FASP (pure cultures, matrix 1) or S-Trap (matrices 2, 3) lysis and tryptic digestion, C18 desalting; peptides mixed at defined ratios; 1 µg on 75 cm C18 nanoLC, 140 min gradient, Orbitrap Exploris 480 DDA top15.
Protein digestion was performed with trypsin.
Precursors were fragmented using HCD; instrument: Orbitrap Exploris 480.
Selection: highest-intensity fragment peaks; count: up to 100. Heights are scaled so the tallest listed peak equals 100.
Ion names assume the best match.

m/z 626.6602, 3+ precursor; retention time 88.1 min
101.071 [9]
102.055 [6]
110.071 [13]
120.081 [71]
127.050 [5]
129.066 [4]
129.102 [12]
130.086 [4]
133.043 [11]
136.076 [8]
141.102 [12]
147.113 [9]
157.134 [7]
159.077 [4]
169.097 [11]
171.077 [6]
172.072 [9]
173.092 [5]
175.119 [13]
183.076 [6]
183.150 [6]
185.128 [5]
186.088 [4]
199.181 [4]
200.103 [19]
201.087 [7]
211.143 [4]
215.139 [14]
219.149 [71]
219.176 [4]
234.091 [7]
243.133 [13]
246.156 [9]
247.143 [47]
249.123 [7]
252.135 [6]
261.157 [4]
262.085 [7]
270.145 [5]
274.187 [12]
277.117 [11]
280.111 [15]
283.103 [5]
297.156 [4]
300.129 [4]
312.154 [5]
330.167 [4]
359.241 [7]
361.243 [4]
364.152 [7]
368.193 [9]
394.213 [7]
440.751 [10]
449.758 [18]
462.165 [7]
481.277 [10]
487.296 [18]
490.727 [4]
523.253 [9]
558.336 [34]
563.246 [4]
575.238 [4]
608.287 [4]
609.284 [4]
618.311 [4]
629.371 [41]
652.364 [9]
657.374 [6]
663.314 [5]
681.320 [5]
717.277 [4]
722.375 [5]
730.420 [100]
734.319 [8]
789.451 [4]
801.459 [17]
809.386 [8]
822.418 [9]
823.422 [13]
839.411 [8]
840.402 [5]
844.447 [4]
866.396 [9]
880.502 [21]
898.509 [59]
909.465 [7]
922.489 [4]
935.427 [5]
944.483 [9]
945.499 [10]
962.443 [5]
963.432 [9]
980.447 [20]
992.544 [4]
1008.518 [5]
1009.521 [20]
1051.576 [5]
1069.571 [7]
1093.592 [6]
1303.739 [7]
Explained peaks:
- 175.119: y1 +R
- 246.156: y2 +A
- 359.241: y3 +I
- 487.296: y4 +Q
- 558.336: y5 +A
- 629.371: y6 +A
- 730.420: y7 +T
- 801.459: y8 +A
- 898.509: y9 +P
- 449.758: y9++
- 1069.571: y11 +GN
- 247.143: b2 +FV
- 394.213: b3 +F
- 523.253: b4 +E
- 681.320: b6 +SA
- 809.386: b7 +Q
- 866.396: b8 +G
- 980.447: b9 +N
- 880.502: y9-H2O
- 440.751: y9-H2O++
- 1051.576: y11-H2O
- 663.314: b6-H2O
- 962.443: b9-H2O
- 963.432: b9-NH3
- 219.149: a2
- 141.102: internal-PA-CO
- 157.134: internal-IA-CO
- 159.077: internal-SA
- 169.097: internal-PA
- 172.072: internal-GN
- 173.092: internal-AT
- 185.128: internal-IA
- 186.088: internal-QG
- 200.103: internal-AQ
- 249.123: internal-FE-CO
- 252.135: internal-PAT-H2O
- 270.145: internal-PAT
- 277.117: internal-FE
- 300.129: internal-QGN
- 364.152: internal-FES
- 101.071: imm. Q
- 102.055: imm. E
- 120.081: imm. F
Proposed sequence: FVFESAQGNPATAAQIAR, probability 90%
Molecular formula: C83H128N24O26; Precursor error: +8.3 ppm; Share of listed intensity explained: 65%; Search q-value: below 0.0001; Precursor neutral mass: 1876.959 Da